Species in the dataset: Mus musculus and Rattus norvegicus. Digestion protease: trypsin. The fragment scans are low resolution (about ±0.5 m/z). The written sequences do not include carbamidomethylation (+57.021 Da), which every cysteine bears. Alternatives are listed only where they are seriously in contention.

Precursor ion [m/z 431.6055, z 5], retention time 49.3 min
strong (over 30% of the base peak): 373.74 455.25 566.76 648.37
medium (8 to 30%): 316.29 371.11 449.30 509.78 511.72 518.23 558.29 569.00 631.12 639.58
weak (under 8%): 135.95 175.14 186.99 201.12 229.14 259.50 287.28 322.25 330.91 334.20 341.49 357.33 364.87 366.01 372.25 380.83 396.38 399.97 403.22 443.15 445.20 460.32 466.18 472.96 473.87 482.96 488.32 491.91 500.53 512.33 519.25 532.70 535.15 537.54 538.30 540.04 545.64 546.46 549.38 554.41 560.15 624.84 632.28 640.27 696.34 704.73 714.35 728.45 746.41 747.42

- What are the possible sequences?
  GESKKDDEENYLDLFSHK
Posterior probability: 0.99
Other candidates: none in contention

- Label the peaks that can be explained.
  373.74 (y6++ or y9-H2O+++) | 566.76 (b10++) | 648.37 (b11++) | 639.58 (b11-H2O++ or b11-NH3++) | 518.23 (y4) | 316.29 (y5++) | 631.12 (y5) | 511.72 (y8++) | 509.78 (b9++) | 371.11 (y3) | 569.00 (y9++) | 632.28 (y5 isotope) | 135.95 (imm. Y) | 519.25 (y4 isotope)

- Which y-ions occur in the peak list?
  y3, y4, y5, y8 and y9.